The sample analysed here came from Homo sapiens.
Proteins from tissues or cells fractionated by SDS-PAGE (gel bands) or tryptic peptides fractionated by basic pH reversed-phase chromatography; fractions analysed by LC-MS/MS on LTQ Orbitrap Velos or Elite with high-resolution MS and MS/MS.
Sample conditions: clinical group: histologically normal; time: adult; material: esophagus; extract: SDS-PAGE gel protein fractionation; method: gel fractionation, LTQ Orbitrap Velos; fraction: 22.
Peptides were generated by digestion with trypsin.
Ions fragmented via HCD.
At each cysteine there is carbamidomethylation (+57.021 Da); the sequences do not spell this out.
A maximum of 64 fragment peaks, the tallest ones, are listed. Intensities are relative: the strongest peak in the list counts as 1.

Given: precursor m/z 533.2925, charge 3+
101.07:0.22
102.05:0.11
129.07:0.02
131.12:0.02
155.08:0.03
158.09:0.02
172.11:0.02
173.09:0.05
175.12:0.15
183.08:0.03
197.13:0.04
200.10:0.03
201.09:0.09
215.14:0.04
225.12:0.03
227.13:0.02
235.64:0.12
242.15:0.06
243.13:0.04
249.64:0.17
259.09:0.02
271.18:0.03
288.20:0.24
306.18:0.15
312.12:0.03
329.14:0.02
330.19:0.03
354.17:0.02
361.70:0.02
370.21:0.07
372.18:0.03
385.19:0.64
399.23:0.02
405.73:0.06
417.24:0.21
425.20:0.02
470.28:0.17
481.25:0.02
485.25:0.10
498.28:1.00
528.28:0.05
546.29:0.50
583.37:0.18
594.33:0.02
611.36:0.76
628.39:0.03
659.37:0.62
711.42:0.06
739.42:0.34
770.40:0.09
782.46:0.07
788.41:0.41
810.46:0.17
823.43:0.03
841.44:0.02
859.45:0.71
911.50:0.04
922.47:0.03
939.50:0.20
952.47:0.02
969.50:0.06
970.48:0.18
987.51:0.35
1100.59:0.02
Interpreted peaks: 101.07 = imm Q; 102.05 = imm E; 158.09 = y1-NH3; 172.11 = QA-CO internal; 173.09 = AE-CO internal; 175.12 = y1; 183.08 = AE-H2O internal; 200.10 = QA internal; 201.09 = AE internal; 215.14 = EI-CO internal; 225.12 = EI-H2O internal; 242.15 = LQ internal; 243.13 = EI internal; 249.64 = b4++; 259.09 = EE internal; 271.18 = y2-NH3; 288.20 = y2; 306.18 = b5++; 329.14 = QAE internal; 330.19 = y5++; 354.17 = EIE-H2O internal; 361.70 = b6-NH3++; 370.21 = b6++; 372.18 = EIE internal; 385.19 = b3; 399.23 = y3-H2O; 405.73 = b7++; 417.24 = y3; 470.28 = a4; 481.25 = b4-NH3; 485.25 = y8-H2O++; 498.28 = b4; 528.28 = y4-H2O; 546.29 = y4; 583.37 = a5; 594.33 = b5-NH3; 611.36 = b5; 659.37 = y5; 711.42 = a6; 739.42 = b6; 770.40 = y6-H2O; 782.46 = a7; 788.41 = y6; 810.46 = b7; 841.44 = y7-H2O; 859.45 = y7; 911.50 = a8; 922.47 = b8-NH3; 939.50 = b8; 969.50 = y8-H2O; 970.48 = y8-NH3; 987.51 = y8; 1100.59 = y9
Interpretation: [Carbamyl]-RANLLQAEIEELR
Chance of being right: 35%
Close rivals: none close
Observed mass: 1596.856 Da